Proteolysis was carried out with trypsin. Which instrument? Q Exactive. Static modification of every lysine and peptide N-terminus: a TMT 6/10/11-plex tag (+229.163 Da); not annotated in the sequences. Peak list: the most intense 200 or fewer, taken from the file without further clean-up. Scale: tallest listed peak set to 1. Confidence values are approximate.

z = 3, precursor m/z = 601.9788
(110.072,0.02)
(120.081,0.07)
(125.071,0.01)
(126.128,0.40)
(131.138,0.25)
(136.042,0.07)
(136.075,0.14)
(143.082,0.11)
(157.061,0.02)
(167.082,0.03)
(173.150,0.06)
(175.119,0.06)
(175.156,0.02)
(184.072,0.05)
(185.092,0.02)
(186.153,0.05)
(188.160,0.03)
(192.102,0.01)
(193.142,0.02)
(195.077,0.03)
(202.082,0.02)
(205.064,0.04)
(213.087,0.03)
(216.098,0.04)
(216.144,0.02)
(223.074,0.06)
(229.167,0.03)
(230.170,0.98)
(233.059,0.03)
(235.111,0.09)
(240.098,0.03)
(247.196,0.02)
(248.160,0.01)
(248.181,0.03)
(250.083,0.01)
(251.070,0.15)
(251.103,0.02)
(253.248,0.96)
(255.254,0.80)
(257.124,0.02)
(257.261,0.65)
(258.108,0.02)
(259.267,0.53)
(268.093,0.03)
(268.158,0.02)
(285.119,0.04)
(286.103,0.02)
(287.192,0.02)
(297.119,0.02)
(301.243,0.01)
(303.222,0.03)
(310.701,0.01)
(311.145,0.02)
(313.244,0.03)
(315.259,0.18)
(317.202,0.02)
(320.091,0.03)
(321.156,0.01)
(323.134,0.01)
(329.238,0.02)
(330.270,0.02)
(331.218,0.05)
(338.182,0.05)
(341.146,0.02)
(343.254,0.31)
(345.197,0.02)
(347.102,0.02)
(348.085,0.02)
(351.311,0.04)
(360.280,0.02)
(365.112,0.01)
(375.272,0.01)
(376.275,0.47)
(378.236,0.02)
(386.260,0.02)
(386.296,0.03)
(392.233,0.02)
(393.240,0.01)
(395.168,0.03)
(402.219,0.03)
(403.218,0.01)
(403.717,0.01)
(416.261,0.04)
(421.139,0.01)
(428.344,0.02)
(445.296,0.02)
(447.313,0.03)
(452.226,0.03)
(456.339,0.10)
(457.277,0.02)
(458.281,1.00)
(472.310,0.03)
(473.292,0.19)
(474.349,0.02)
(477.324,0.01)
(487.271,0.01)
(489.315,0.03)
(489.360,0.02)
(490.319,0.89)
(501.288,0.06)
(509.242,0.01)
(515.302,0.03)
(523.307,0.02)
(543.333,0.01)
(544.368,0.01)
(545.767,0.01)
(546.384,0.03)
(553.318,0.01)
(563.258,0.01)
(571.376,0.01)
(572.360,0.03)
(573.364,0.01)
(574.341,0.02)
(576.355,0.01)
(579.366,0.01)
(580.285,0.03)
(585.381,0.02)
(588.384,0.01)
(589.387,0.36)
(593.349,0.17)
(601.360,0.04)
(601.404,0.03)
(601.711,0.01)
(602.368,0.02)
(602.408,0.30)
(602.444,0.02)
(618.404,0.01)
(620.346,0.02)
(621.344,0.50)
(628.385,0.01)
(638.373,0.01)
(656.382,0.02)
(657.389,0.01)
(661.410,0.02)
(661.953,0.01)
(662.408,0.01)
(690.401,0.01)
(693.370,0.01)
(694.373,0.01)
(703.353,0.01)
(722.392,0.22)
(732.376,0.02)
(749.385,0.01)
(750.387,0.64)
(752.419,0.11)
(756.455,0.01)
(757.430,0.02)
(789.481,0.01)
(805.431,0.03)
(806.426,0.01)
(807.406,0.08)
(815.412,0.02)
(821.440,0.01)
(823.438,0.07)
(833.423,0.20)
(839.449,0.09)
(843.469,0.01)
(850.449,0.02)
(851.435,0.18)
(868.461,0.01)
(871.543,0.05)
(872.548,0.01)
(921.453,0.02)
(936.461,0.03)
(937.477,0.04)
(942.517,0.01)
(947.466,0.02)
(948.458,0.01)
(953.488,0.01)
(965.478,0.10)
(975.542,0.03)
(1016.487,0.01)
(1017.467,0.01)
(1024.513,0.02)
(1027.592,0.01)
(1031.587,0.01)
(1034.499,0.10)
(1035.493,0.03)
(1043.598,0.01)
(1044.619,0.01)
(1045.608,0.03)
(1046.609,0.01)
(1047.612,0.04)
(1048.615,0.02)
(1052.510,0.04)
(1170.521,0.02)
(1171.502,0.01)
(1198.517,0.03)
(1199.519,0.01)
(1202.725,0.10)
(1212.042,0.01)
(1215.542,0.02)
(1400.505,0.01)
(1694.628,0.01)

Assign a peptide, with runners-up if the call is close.
- IDYETNSM(+31.99)VNK (confidence 0.90)

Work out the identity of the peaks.
376.275 (y1 +K), 490.319 (y2 +N), 589.387 (y3 +V), 752.419 (y4 +M(+31.99)), 839.449 (y5 +S), 953.488 (y6 +N), 343.254 (b1 +I), 458.281 (b2 +D), 621.344 (b3 +Y), 750.387 (b4 +E), 851.435 (b5 +T), 965.478 (b6 +N), 1052.510 (b7 +S), 1215.542 (b8 +M(+31.99)), 472.310 (y2-H2O), 473.292 (y2-NH3), 571.376 (y3-H2O), 572.360 (y3-NH3), 821.440 (y5-H2O), 936.461 (y6-NH3), 732.376 (b4-H2O), 833.423 (b5-H2O), 947.466 (b6-H2O), 948.458 (b6-NH3), 1034.499 (b7-H2O), 1198.517 (b8-NH3), 315.259 (a1), 593.349 (a3), 722.392 (a4), 823.438 (a5), 937.477 (a6), 1024.513 (a7), 184.072 (internal-NS-H2O), 202.082 (internal-NS), 216.098 (internal-TN), 223.074 (internal-SM(+31.99)-CO), 233.059 (internal-SM(+31.99)-H2O), 251.070 (internal-SM(+31.99)), 347.102 (internal-NSM(+31.99)-H2O), 365.112 (internal-NSM(+31.99)), 136.075 (immonium Y), 230.170 (tag ion), 126.128 (reporter ion), 131.138 (reporter ion), 573.364 (y3-NH3 13C), 1199.519 (b8-NH3 13C)

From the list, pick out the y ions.
y1, y2, y3, y4, y5 and y6.

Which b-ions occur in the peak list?
b1, b2, b3, b4, b5, b6, b7 and b8.

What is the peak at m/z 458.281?
That peak, m/z 458.281, is b2: the first 2 residues (ID), charge 1+.